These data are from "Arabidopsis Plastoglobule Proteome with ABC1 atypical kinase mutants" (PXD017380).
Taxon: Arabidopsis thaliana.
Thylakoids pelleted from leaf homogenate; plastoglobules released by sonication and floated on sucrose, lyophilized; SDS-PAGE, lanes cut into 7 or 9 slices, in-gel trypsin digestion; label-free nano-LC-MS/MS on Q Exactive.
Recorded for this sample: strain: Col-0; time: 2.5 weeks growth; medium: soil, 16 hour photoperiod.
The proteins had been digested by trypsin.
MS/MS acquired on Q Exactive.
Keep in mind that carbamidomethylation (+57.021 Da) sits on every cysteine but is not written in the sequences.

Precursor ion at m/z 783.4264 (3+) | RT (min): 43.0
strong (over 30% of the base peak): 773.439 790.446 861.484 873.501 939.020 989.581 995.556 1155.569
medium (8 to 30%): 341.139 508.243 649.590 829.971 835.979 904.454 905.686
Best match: DGSVLMSISLDQLKAPELLYR
Confidence: probable, 90%
Calculated mass: 2347.2457 Da
Backbone bonds with an ion: 8 of 20
Precursor neutral mass: 2347.257 Da
Order not shown by the fragments: D1-V4, S9-L13, P16-R21
Assignments: y13²⁺ (773.439), y6 (790.446), y14²⁺ (829.971), y7 (861.484), y15²⁺ (873.501), y16²⁺ (939.020), y8 (989.581), y17²⁺ (995.556)